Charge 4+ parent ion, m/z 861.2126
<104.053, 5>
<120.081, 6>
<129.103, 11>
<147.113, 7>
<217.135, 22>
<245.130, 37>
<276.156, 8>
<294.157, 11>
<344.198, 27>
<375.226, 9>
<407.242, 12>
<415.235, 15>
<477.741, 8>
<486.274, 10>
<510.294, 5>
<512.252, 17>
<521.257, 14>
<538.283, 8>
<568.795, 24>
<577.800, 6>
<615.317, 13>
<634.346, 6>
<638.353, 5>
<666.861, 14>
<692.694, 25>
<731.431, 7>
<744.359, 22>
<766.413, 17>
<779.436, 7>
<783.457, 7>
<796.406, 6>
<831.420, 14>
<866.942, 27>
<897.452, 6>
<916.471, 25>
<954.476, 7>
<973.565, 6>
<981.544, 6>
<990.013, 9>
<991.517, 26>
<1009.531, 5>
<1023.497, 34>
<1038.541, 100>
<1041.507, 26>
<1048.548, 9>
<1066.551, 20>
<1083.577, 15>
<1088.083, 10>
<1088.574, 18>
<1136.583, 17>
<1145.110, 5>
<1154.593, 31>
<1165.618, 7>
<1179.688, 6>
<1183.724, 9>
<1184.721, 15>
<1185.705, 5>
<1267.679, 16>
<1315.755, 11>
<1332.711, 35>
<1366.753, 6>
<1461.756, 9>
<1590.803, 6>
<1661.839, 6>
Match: APILDGAQMGSLLVPFVAAEEPFDEIKEVVEK (high) or PAILDGAQMGSLLVPFVAAEEPFDEIKEVVEK (very low)
Modifications: none
Molecular formula: C157H249N35O49S
Share of listed intensity explained: 68%
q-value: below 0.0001
Precursor neutral mass: 3440.821 Da
Residues the ladder does not order: A1-D5, G6-A7, P22-D24, E25-I26, K27-V29
Assignments under the best match: y1 +K at 147.113, y2 +E at 276.156, y3 +V at 375.226, y6 +KEV at 731.431, y8 +EI at 973.565, y11 +PFD at 1332.711, y11^2 at 666.861, y12 +E at 1461.756, y13 +E at 1590.803, y14 +A at 1661.839, y14^2 at 831.420, y15^2 +A at 866.942, y16^2 +V at 916.471, y17^2 +F at 990.013, y18^2 +P at 1038.541, y18^3 at 692.694, y19^2 +V at 1088.083, b5 at 510.294, b7 +GA at 638.353, b8 +Q at 766.413, b9 +M at 897.452, b10 +G at 954.476, b11 +S at 1041.507, b12 +L at 1154.593, b13 +L at 1267.679, b14 +V at 1366.753, y1-H2O at 129.103, b11-H2O at 1023.497, b12-H2O at 1136.583, internal PF-CO at 217.135, internal PF at 245.130, internal VPF at 344.198, internal PFVA at 415.235, internal PFVAA at 486.274, internal PFVAAE at 615.317, immonium M at 104.053, immonium F at 120.081
Further peaks fit a co-eluting peptide: IPLLGQEMVVVKLDTDDDLAIVGTEAYEGVIK/4 at m/z 861.72, with y7 at 779.436, b9 at 981.544, y9 at 1009.531, y10 at 1066.551, y11 at 1165.618, b11 at 1179.688

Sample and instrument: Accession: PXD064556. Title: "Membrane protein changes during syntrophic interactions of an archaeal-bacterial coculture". The study covers Nitratidesulfovibrio vulgaris str. Hildenborough and Methanococcus maripaludis S2. Recorded for this sample: material: whole cells; medium: CCMA medium, anaerobic, 37 °C; time: stationary phase. The enzyme used for digestion was trypsin. Mass spectrometer Orbitrap Exploris 480, fragmentation HCD.